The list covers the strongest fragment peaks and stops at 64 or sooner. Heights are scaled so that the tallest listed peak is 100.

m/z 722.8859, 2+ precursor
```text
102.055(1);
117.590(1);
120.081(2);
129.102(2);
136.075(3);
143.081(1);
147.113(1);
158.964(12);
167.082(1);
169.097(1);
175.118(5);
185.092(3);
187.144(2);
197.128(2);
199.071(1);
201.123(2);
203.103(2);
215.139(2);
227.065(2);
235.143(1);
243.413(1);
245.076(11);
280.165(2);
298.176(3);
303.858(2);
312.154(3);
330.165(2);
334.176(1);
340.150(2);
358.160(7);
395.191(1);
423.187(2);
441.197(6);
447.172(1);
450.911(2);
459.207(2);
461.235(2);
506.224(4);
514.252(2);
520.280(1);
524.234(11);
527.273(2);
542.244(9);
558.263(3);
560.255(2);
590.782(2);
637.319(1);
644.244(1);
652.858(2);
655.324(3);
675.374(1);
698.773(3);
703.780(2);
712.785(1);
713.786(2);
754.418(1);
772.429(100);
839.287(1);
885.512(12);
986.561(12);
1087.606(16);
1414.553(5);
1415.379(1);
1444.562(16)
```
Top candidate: EDITTIPSTVAAAR (0.99)
Modifications: none
Molecular formula: C61H105N17O23
Calculated monoisotopic mass: 1443.7569 Da
Precursor error: +0.2 ppm
Matched intensity: 67%
Backbone bonds with an ion: 7 of 13
From protein: Acetoacetyl-CoA thiolase (NVIE_020330, A0A060HM92)
Taxon: Nitrososphaera viennensis
Order not fixed by the main ion series: E1-D2, S8-A13
Assigned peaks:
102.06 → a1
143.08 → internal AA
167.08 → internal PS-H2O
175.12 → y1
185.09 → internal PS
187.14 → internal IT-CO
197.13 → internal IT-H2O
201.12 → internal TV
203.10 → internal TT
215.14 → internal IT
227.07 → b2-H2O
245.08 → b2
280.17 → internal IPS-H2O
298.18 → internal IPS
330.17 → a3
340.15 → b3-H2O
358.16 → b3
441.20 → b4-H2O
459.21 → b4
542.24 → b5-H2O
560.26 → b5
655.32 → b6-H2O
675.37 → y7
754.42 → y8-H2O
772.43 → y8
885.51 → y9
986.56 → y10
1087.61 → y11

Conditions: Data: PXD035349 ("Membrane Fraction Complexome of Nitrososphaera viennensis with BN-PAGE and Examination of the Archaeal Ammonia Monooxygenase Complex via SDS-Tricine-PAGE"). Sample species: Nitrososphaera viennensis EN76. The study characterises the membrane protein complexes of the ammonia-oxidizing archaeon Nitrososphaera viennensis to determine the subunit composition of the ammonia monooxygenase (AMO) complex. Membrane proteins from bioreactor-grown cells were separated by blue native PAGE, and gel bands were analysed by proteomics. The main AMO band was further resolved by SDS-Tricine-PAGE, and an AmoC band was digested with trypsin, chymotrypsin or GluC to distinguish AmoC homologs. Experimental condition: strain: EN76; material: membrane fraction; medium: freshwater medium with ammonium chloride and pyruvate; setting: continuous bioreactor culture; extract: n-dodecyl-beta-D-maltoside solubilised membrane proteins, gel bands. Enzyme: trypsin. The mass spectrometer used for acquisition was Q Exactive HF. Fragments with a clear isotope pattern were recalculated as singly charged ions.